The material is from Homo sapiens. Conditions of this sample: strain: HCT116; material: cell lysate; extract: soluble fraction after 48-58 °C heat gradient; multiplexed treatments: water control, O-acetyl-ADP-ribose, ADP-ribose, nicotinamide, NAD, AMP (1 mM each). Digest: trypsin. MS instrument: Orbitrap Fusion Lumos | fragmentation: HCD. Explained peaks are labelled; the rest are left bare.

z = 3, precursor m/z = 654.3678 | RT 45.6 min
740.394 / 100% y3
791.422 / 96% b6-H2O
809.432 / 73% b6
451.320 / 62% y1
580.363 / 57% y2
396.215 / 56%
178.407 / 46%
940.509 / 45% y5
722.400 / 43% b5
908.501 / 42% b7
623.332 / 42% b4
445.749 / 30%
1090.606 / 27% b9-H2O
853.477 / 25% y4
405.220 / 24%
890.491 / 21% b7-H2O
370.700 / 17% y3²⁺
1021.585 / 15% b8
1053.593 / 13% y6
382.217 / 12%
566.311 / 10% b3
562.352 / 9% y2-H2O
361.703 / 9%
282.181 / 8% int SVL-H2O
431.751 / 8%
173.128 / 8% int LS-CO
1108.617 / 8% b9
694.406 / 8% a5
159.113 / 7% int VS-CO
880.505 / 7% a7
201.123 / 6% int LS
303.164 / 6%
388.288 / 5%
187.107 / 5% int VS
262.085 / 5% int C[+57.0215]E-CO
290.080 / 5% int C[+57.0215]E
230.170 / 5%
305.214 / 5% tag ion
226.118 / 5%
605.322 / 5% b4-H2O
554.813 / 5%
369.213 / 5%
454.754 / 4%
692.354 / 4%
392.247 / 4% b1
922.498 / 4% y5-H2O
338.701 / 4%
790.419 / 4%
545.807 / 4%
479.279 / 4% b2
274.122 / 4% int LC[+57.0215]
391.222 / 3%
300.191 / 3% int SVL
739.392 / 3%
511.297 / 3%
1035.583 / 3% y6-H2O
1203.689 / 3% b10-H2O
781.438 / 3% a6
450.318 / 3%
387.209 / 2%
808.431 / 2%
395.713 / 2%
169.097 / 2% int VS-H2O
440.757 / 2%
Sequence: [+304.2071]-SSSGVSVLSLC[+57.0215]EK[+304.2071]
Confidence: secure
Chemical formula: C71[13C]14H147N17[15N]4O28S
Monoisotopic mass: 1960.0796 Da
Mass error: +1.0 ppm
From protein: Proliferation-associated protein 2G4 (PA2G4, Q9UQ80)
Location: 39-51
Species: Homo sapiens
Observed mass: 1960.082 Da
Termini: one end was not made by the enzyme
Order not fixed by the main ion series: none